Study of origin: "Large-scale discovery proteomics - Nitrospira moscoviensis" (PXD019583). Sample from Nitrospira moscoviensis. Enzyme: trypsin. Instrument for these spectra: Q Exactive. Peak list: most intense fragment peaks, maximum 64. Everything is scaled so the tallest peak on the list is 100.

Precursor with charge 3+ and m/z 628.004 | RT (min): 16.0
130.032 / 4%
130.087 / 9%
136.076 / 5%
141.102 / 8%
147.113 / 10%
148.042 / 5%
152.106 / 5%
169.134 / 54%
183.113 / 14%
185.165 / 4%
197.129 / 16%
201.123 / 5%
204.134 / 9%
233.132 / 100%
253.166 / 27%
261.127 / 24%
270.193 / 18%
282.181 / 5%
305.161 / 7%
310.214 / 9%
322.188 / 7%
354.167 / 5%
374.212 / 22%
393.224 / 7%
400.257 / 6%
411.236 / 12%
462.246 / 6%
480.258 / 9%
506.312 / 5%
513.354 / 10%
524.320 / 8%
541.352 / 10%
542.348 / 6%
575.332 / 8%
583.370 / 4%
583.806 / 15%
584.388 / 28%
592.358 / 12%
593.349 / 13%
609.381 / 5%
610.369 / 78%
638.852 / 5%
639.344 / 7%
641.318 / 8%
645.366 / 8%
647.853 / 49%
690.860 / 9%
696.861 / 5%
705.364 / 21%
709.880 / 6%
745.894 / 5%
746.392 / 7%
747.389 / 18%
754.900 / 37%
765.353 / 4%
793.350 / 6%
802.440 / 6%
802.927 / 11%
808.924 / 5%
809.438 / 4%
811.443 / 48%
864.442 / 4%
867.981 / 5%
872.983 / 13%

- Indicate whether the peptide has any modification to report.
  Yep: oxidation on M1.

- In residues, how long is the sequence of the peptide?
  It contains 16 residues.

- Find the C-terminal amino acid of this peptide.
  K, lysine.

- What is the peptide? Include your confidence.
  M[Oxidation]ILVDHQIRDAVRDGK
P(correct): 99%

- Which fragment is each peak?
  [(130.087, "y1-NH3"), (147.113, "y1"), (197.129, "b2-CH4SO"), (204.134, "y2"), (233.132, "a2"), (261.127, "b2"), (270.193, "IR internal"), (310.214, "b3-CH4SO"), (374.212, "b3"), (638.852, "y11-H2O++"), (639.344, "y11-NH3++"), (645.366, "y6"), (647.853, "y11++"), (705.364, "y12++"), (745.894, "y13-H2O++"), (746.392, "y13-NH3++"), (754.900, "y13++"), (802.440, "y14-H2O++"), (802.927, "y14-NH3++"), (811.443, "y14++"), (867.981, "y15++")]

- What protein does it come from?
  Putative dCTP deaminase (NITMOv2_3786, A0A0K2GHR9), residues 1 to 16.

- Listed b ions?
  b2 and b3.

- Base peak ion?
  At m/z 233.132 the ion is a2, which denotes the first 2 residues (MI), charge 1+, minus CO.

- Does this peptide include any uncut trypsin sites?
  It contains 2, located after R9 and R13.